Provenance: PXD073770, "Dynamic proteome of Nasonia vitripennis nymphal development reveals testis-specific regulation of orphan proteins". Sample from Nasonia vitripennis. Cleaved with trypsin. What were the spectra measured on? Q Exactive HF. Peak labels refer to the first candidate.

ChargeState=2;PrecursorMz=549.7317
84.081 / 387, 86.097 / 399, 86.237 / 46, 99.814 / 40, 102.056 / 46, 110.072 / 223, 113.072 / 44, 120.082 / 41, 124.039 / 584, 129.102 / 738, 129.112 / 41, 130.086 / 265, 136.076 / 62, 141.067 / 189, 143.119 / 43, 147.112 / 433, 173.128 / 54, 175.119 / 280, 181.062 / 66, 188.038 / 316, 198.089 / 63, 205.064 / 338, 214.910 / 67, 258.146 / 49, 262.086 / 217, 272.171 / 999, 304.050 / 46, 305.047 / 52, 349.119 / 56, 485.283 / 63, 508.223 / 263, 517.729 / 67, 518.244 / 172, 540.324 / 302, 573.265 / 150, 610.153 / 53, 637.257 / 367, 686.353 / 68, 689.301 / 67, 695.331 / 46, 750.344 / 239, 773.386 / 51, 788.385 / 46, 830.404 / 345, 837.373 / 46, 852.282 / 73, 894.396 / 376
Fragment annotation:
| m/z | ion |
|---|---|
| 86.10 | imm(L/I) |
| 102.06 | imm(E) |
| 129.11 | imm(R) |
| 141.07 | b2-CH4SO |
| 175.12 | y1 |
| 205.06 | b2 |
| 258.15 | int GSI |
| 262.09 | b3 |
| 349.12 | b4 |
| 508.22 | y4 |
| 517.73 | precursor-CH4SO++ |
| 573.27 | y5-CH4SO |
| 637.26 | y5 |
| 750.34 | y6 |
| 830.40 | y8-CH4SO |
| 837.37 | y7 |
| 894.40 | y8 |
Proposed peptide: GM[Oxidation]GSIEAM[Oxidation]DR
Match confidence: 0.99
PTMs: oxidation on M2 and oxidation on M8
Matched intensity: 39%
Bond coverage: 6 of 9
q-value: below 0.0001
From protein: Inosine-5'-monophosphate dehydrogenase (A0A7M7T9R4)
Residues: 419-428
Organism: Nasonia vitripennis
Measured neutral mass: 1097.449 Da